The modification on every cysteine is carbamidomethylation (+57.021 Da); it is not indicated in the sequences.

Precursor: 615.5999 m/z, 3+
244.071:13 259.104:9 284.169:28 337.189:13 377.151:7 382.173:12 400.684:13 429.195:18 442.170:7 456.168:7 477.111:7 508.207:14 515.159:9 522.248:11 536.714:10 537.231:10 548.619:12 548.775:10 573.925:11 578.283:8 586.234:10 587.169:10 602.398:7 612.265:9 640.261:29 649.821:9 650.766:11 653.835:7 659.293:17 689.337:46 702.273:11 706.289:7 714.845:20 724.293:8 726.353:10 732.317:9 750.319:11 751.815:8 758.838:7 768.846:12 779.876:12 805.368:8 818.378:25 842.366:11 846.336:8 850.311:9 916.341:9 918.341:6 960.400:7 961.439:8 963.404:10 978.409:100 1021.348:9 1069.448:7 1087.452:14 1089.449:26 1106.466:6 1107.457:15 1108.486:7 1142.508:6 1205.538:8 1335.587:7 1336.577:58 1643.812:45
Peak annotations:
284.169,y2
689.337,y6
818.378,y7
978.409,y8
1106.466,y9
1205.538,y10
732.317,y12 2+
382.173,b3
640.261,b5
400.684,y7-H2O 2+
960.400,y8-H2O
1089.449,y9-NH3
612.265,a5
259.104,int. GNS
429.195,int. AEEV
Best hit: YFAEEVQCEGNSFHK
Est. probability: 0.99
Chemical formula: C81H113N21O27S
Error: -3.1 ppm
Matched intensity: 38%
Bonds covered: 7 of 14
Termini: one end was not made by the enzyme
Residues whose order the peaks leave open: Y1-A3, G10-F13, H14-K15

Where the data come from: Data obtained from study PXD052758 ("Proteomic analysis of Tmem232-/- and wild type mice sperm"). In terms of species, the sample is from Mus musculus. Recorded for this sample: material: sperm from caudal epididymis; time: 8 weeks old; multiplexed genotypes: Tmem232 knockout and wild type. The protease here was trypsin. Instrument for these spectra: timsTOF Pro. Processing: isotope clusters collapsed and converted to charge 1; other peaks left as measured.